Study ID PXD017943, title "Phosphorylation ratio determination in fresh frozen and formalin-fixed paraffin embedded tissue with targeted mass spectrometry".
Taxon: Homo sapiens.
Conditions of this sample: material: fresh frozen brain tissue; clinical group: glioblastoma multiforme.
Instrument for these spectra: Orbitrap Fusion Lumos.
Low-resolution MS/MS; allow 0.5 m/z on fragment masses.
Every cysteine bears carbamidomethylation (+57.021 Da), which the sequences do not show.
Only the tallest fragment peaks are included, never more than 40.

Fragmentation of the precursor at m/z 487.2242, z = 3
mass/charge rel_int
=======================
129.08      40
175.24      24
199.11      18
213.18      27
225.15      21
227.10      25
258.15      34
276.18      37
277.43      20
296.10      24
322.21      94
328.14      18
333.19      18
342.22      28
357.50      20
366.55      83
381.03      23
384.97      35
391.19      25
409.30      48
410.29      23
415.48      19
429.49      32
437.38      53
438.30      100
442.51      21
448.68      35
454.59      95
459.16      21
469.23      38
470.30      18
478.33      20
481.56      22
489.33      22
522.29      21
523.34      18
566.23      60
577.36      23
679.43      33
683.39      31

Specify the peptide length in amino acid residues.
The peptide has 11 residues.

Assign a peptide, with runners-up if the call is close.
RKAS[+79.9663]EEIEDFR [0.99]

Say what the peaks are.
parent-H3PO4+++ 454.59
y2+ 322.21
y4+ 566.23
y3+ 437.38
a1+ 129.08
y7++ 469.23
y5+ 679.43
b6-H3PO4+ 683.39
b6-H3PO4++ or b8+++ 342.22
b4-H3PO4++ 213.18
b6++ 391.19
y1+ 175.24
parent-H2O+++ 481.56